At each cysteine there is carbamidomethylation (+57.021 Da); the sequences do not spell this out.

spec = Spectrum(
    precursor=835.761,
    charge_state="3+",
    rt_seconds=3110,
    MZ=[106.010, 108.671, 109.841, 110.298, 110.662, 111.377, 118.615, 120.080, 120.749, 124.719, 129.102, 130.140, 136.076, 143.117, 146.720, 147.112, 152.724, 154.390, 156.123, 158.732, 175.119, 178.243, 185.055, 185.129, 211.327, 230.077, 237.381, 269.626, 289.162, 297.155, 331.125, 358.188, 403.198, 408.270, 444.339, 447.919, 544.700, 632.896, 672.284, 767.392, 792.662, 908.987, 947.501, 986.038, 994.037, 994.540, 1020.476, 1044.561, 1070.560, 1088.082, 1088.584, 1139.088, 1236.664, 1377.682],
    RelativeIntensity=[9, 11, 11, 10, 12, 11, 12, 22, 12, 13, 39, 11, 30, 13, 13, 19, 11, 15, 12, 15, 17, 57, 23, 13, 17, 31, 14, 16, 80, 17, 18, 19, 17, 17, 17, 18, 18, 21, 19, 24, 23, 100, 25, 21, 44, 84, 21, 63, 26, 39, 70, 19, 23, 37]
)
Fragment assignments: imm(F) = 120.080; y1 = 175.119; b2 = 230.077; y2 = 289.162; b3 = 331.125; b7-NH3 = 672.284; y14²⁺ = 767.392; y17²⁺ = 908.987; y19²⁺ = 994.037; y19²⁺ 13C = 994.540; y10 = 1020.476; y20²⁺ = 1044.561; y21²⁺ = 1088.082; y21²⁺ 13C = 1088.584; y13 = 1377.682
Interpretation: DNTSTGLGLLRPFLSGSNALSDNR, very likely, 90%
Modified residues: none; Bonds covered: 10 of 23; Precursor neutral mass: 2504.261 Da; Cleavage: one end was not made by the enzyme; Order not fixed by the main ion series: D1-N2, G6-L7, G8-L10, P12-L14, S15-D22

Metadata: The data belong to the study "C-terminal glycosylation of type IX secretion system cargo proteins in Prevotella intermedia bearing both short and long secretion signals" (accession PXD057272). Source species: Prevotella intermedia ATCC 25611 = DSM 20706. Conditions of this sample: strain: ATCC 25611; medium: brain-heart infusion and tryptic soy broth with hemin, vitamin K and cysteine; time: 24 h growth. Proteins were proteolysed with trypsin. Measurements were performed with Orbitrap Fusion Lumos as the instrument.